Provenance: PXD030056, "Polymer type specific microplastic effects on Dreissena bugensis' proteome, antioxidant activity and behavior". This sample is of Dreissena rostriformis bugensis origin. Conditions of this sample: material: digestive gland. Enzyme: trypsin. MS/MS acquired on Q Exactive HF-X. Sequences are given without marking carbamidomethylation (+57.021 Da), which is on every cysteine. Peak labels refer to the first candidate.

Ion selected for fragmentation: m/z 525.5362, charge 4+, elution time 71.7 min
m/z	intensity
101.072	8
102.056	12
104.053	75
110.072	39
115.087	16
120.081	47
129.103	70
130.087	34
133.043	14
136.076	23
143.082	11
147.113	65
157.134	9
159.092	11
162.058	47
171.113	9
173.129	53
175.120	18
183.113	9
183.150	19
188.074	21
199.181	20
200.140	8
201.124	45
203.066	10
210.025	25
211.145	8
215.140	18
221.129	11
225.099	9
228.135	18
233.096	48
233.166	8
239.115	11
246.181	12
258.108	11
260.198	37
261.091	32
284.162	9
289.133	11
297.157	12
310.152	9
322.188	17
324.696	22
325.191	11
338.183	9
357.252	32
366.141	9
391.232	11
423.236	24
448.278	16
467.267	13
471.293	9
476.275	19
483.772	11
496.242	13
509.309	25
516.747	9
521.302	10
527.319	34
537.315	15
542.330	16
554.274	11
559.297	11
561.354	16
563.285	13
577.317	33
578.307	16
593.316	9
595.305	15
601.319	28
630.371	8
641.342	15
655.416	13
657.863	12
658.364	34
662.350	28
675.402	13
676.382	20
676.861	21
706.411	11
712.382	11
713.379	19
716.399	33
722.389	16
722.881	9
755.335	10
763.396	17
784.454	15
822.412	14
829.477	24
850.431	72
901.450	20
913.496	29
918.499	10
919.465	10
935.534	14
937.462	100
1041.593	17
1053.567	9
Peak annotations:
m/z 147.113: y1
m/z 246.181: y2
m/z 542.330: y5
m/z 716.399: y7
m/z 829.477: y8
m/z 483.772: y9 2+
m/z 1053.567: y10
m/z 641.342: y12 2+
m/z 676.861: y13 2+
m/z 712.382: y14 2+
m/z 593.316: y18 3+
m/z 322.188: b3
m/z 423.236: b4
m/z 577.317: b6
m/z 676.382: b7
m/z 129.103: y1-H2O
m/z 130.087: y1-NH3
m/z 559.297: b6-H2O
m/z 658.364: b7-H2O
m/z 157.134: a2
m/z 228.135: internal GVA
m/z 258.108: internal AAD
m/z 297.157: internal PAQ
m/z 310.152: internal AHT
m/z 338.183: internal LSH
m/z 101.072: imm Q
m/z 110.072: imm H
Assignment: IAHTPGVAADLSHISSPAQVK
ID confidence: 99%
Chemical formula: C92H151N27O29
Calculated mass: 2098.1171 Da
Precursor error: -0.7 ppm
Matched intensity: 28%
Backbone bonds with an ion: 13 of 20
Order taken from the database: I1-H3, P5-G6, D10-L11, P17-Q19